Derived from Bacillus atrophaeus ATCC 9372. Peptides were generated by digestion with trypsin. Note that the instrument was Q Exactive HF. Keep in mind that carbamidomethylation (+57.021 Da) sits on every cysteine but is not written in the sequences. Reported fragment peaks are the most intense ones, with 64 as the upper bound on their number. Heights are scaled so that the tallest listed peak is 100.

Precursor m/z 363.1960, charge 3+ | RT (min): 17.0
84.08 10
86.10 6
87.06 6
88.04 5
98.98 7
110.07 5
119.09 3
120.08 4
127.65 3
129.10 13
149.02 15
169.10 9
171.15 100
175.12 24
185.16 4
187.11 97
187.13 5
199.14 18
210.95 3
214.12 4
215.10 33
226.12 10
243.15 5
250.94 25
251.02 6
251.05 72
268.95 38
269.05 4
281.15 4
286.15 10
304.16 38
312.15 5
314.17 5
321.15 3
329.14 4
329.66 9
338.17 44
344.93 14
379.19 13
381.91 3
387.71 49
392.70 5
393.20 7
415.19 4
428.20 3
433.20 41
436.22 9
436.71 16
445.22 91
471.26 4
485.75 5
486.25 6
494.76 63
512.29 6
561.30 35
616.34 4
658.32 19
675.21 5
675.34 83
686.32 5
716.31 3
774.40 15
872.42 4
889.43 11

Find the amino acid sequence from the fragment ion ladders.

Precursor m/z 363.1960 at 3+ works out to 1086.566 Da neutral mass.

y fragments, read from the C-terminus, starting with one water and one proton (19.018):
y1 175.12: +156.10 = R
y2 304.16: +129.04 = E
y3 433.20: +129.04 = E
y4 561.30: +128.10 = K
y5 675.34: +114.04 = N
y6 774.40: +99.06 = V
y7 889.43: +115.03 = D
Gap from the last y ion to MH+: 198.14 = maybe V + V

The b ions, taken from the N-terminus, build up from a proton (1.007):
b2 199.14: +198.13 = maybe V + V
b3 314.17: +115.03 = D

Partial sequence: {198.13}DVNKEER.

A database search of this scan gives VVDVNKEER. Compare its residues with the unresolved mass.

VV weighs 198.137, for the gap of 198.13.
The peptide's calculated mass is 1086.567 Da.

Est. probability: 0.99
Matched peaks:
84.08: Imm-K-NH3
87.06: Imm-N
88.04: Imm-D
171.15: a2
175.12: y1
187.11: internal VD-CO
199.14: b2
214.12: internal VN
215.10: internal VD
243.15: internal NK
281.15: y4++
304.16: y2
314.17: b3
329.14: internal DVN
329.66: y5-NH3++
338.17: y5++
379.19: y6-NH3++
387.71: y6++
415.19: y3-H2O
433.20: y3
436.22: y7-H2O++
436.71: y7-NH3++
445.22: y7++
471.26: internal VNKE
485.75: y8-H2O++
486.25: y8-NH3++
494.76: y8++
561.30: y4
658.32: y5-NH3
675.34: y5
774.40: y6
889.43: y7